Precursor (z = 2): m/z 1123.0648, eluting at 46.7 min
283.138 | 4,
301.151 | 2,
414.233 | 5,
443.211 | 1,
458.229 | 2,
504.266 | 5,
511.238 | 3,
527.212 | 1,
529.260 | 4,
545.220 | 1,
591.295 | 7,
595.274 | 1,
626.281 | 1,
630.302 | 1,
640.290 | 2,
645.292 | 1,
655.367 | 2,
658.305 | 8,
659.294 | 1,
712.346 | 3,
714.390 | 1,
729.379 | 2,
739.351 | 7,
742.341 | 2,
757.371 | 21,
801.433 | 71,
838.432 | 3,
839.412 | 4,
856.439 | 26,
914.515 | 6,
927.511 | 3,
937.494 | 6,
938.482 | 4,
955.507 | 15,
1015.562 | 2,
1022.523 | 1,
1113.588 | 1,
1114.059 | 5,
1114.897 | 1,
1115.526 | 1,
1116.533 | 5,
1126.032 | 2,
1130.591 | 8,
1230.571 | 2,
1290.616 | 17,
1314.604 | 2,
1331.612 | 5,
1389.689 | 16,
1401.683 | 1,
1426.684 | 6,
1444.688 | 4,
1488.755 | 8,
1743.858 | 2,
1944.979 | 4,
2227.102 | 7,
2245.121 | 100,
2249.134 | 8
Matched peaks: 2245.121 is parent; 801.433 is y7; 856.439 is b8; 757.371 is b7; 1290.616 is y11; 1389.689 is y12; 955.507 is b9; 1130.591 is y10; 1488.755 is y13; 658.305 is b6; 739.351 is b7-18; 591.295 is y5; 937.494 is b9-18; 914.515 is y8; 1426.684 is b13-18; 1114.059 is parent-18^2; 1331.612 is b12; 504.266 is y4; 414.233 is b4; 938.482 is b9-17; 839.412 is b8-17; 529.260 is b5; 283.138 is b3-18; 1444.688 is b13; 1944.979 is y17; 838.432 is b8-18; 927.511 is a9; 640.290 is b6-18; 1015.562 is y9; 729.379 is a7; 301.151 is b3; 1230.571 is b11; 443.211 is internal DEVV; 1115.526 is b10; 1022.523 is y18^2
Possible peptides:
1. NSVIDEVVVC(cam)DTIPLSDEIK (confidence 99%)
Cleavages seen: 14 of 19
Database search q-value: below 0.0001
Protein match: Ribose-phosphate pyrophosphokinase (prs, P0A719)
Position in protein: 263-282
Measured neutral mass: 2244.115 Da

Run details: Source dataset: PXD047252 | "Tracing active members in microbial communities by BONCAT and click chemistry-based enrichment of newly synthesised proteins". Species in the dataset: Saccharomyces cerevisiae and Escherichia coli str. K-12 substr. W3110. Digest: trypsin. What were the spectra measured on? Bruker Daltonics timsTOF series.